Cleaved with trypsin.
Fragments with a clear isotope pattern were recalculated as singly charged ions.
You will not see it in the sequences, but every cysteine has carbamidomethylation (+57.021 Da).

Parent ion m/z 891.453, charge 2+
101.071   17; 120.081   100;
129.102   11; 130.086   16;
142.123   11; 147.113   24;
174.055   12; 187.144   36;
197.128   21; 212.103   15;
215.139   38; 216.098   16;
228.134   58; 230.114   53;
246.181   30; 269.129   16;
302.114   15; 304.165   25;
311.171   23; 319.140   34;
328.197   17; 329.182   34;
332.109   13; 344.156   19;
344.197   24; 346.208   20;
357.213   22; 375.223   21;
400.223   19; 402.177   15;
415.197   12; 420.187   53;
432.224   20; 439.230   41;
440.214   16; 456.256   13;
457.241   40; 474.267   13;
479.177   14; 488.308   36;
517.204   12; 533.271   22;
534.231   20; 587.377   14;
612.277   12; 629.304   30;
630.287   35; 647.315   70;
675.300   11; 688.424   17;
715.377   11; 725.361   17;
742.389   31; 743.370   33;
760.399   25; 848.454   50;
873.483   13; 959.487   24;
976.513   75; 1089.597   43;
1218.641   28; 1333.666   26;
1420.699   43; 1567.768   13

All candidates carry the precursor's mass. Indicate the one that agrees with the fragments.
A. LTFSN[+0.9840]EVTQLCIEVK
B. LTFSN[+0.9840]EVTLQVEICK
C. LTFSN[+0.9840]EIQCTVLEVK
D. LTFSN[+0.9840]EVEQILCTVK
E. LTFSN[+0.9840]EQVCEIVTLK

Answer C: LTFSN[+0.9840]EIQCTVLEVK. How many b and y ions does each candidate match? 10 for A, 7 for B, 14 for C, 8 for D and 7 for E.

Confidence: 99%
Matched peaks: [(101.071, "imm. Q"), (120.081, "imm. F"), (129.102, "y1-H2O"), (130.086, "y1-NH3"), (147.113, "y1"), (187.144, "a2"), (197.128, "b2-H2O"), (215.139, "b2"), (246.181, "y2"), (332.109, "internal SN[+0.9840]E"), (344.197, "b3-H2O"), (357.213, "y3-H2O"), (375.223, "y3"), (402.177, "internal IQC"), (479.177, "internal FSN[+0.9840]E"), (488.308, "y4"), (587.377, "y5"), (675.300, "b6-H2O"), (688.424, "y6"), (848.454, "y7"), (959.487, "y8-NH3"), (976.513, "y8"), (1089.597, "y9"), (1218.641, "y10"), (1333.666, "y11"), (1420.699, "y12"), (1567.768, "y13")]